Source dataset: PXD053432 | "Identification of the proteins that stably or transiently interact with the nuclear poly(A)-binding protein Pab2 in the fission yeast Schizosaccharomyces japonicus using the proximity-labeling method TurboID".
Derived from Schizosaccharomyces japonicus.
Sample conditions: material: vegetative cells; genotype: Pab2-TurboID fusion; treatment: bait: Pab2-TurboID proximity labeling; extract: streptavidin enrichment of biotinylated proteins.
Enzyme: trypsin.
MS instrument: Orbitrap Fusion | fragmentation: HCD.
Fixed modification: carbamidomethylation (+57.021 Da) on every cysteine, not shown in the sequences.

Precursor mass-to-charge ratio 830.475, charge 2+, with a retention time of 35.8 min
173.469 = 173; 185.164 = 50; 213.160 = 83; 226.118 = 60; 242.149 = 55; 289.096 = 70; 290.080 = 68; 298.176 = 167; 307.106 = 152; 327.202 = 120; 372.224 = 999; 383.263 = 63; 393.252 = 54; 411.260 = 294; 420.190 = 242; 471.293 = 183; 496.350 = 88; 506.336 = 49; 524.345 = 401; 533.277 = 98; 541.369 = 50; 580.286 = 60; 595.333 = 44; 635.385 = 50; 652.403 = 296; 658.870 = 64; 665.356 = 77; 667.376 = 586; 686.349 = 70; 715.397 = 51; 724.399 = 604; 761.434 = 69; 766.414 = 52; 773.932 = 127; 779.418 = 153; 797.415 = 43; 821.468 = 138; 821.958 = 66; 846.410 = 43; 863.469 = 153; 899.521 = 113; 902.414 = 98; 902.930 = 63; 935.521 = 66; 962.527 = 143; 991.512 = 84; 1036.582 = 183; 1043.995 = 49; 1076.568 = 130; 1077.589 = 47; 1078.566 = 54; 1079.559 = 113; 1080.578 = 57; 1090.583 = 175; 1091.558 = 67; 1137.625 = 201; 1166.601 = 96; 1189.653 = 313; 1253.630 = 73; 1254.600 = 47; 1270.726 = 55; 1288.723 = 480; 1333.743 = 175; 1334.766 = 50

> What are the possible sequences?
IVNPVTHTEVVVPQK
Match probability: 99%

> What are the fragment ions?
185.164 -> a(2), 213.160 -> b(2), 226.118 -> int(PQ), 298.176 -> int(PVT), 327.202 -> b(3), 372.224 -> y(3), 471.293 -> y(4), 595.333 -> b(11) 2+, 652.403 -> y(6)-NH3, 658.870 -> y(12)-NH3 2+, 667.376 -> y(12) 2+, 715.397 -> y(13)-H2O 2+, 724.399 -> y(13) 2+, 761.434 -> b(7), 773.932 -> y(14) 2+, 821.468 -> p-H2O 2+, 821.958 -> p-NH3 2+, 899.521 -> y(8), 991.512 -> b(9), 1036.582 -> y(9), 1090.583 -> b(10), 1137.625 -> y(10), 1189.653 -> b(11), 1270.726 -> b(12)-H2O, 1288.723 -> b(12), 1333.743 -> y(12)

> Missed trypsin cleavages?
There are none.

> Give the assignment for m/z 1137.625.
m/z: 1137.625 | Ion: y(10) | Description: the last 10 residues (THTEVVVPQK), charge 1+